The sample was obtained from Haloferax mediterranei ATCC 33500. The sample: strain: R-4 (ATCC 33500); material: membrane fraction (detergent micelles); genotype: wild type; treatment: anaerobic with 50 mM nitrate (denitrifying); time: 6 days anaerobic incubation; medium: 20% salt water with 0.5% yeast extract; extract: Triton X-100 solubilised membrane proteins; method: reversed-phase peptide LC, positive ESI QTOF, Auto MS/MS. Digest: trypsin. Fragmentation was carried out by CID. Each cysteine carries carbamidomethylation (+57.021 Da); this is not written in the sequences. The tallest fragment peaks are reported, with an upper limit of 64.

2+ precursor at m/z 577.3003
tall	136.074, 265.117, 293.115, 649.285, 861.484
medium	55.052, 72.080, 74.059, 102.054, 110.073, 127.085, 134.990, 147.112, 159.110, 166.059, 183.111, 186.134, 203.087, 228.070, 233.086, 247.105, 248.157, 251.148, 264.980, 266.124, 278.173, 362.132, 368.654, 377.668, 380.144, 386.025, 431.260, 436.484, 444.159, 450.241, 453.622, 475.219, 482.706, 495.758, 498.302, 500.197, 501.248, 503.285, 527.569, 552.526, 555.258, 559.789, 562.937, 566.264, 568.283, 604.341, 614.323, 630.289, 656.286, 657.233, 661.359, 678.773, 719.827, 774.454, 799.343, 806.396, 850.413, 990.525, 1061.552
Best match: YESIYHLTK - 0.99
Elemental formula: C54H80N12O16
Calculated monoisotopic mass: 1152.5815 Da
Mass error: +3.9 ppm
Intensity explained: 49%
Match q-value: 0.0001
Order not shown by the fragments: H6-L7
What each peak is: 74.059 is imm T; 102.054 is imm E; 110.073 is imm H; 136.074 is imm Y; 147.112 is y(1); 248.157 is y(2); 251.148 is HL internal; 265.117 is a(2); 293.115 is b(2); 362.132 is b(3)-18; 380.144 is b(3); 475.219 is b(4)-18; 495.758 is y(8)^2; 498.302 is y(4); 568.283 is p-18^2; 656.286 is b(5); 661.359 is y(5); 774.454 is y(6); 861.484 is y(7); 990.525 is y(8)